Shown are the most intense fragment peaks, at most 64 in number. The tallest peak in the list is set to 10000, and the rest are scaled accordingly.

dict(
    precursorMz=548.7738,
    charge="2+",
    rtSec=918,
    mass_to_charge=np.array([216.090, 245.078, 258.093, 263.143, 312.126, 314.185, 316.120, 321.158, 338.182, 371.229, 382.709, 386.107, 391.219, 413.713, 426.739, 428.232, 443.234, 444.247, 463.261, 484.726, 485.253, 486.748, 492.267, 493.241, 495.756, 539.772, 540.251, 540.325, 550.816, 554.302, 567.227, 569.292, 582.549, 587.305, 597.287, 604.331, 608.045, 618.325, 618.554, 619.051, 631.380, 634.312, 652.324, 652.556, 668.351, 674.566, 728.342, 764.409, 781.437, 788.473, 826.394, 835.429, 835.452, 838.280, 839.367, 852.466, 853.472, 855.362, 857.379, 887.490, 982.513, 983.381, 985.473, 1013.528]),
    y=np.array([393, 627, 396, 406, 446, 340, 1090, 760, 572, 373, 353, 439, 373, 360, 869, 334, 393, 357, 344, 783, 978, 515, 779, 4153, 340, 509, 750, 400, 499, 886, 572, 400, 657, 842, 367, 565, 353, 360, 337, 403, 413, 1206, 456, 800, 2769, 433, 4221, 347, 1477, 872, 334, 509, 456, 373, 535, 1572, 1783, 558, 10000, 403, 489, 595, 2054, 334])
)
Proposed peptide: DEALNHEIR, 95%
PTMs: none
Elemental formula: C45H73N15O17
Mass error: +2.0 ppm
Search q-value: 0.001
Matched peaks:
554.30 → y(4)
668.35 → y(5)
781.44 → y(6)
391.22 → y(6)²⁺
852.47 → y(7)
426.74 → y(7)²⁺
245.08 → b(2)
316.12 → b(3)
764.41 → y(6)-NH3
382.71 → y(6)-NH3²⁺
835.45 → y(7)-NH3
539.77 → precursor-H2O²⁺
540.25 → precursor-NH3²⁺

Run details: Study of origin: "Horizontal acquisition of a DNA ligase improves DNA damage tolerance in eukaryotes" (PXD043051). The sample material stems from Adineta vaga. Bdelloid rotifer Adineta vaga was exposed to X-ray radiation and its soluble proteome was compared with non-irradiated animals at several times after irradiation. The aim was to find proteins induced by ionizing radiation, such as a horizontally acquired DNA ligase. Recorded for this sample: material: whole animal soluble protein extract. Digestion was done with trypsin. Source instrument: timsTOF Pro.